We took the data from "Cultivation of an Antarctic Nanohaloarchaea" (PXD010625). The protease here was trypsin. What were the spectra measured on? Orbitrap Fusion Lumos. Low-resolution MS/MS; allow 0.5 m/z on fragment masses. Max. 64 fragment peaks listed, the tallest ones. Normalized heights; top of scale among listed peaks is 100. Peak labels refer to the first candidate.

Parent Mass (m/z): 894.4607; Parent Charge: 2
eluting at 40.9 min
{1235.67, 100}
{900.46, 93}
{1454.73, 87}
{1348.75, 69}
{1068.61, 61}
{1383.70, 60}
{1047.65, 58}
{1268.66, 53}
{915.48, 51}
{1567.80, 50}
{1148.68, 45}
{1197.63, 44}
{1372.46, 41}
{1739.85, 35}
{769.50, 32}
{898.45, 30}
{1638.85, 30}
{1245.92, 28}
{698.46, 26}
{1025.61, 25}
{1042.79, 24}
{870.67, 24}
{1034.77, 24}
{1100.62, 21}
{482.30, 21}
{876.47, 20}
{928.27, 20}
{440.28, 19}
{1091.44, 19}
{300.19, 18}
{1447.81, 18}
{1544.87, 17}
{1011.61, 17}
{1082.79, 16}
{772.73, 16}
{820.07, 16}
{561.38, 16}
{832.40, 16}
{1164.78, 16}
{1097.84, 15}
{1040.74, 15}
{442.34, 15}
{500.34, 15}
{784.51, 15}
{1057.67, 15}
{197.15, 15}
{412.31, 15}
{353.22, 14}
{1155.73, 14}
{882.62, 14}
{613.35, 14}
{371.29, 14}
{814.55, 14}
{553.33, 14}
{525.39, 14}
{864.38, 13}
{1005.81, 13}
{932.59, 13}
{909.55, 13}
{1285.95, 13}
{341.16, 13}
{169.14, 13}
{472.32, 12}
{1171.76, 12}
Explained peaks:
y4+ 442.34
y8+ 900.46
y9+ 1047.65
y10+ 1148.68
y11+ 1235.67
y12+ 1348.75
y13+ 1447.81
y14+ 1544.87
b3+ 341.16
b4+ 440.28
b5+ 553.33
b11-H2O+ 1197.63
a4+ 412.31
a5+ 525.39
Top hit: GWPVLSTFPETMPGLR
Estimated probability: 0.99
Modifications: none
Elemental formula: C83H126N20O22S
Share of listed intensity explained: 31%
Bond coverage: 8 of 15
Stretches of unproven order: G1-W2, P9-M12, P13-R16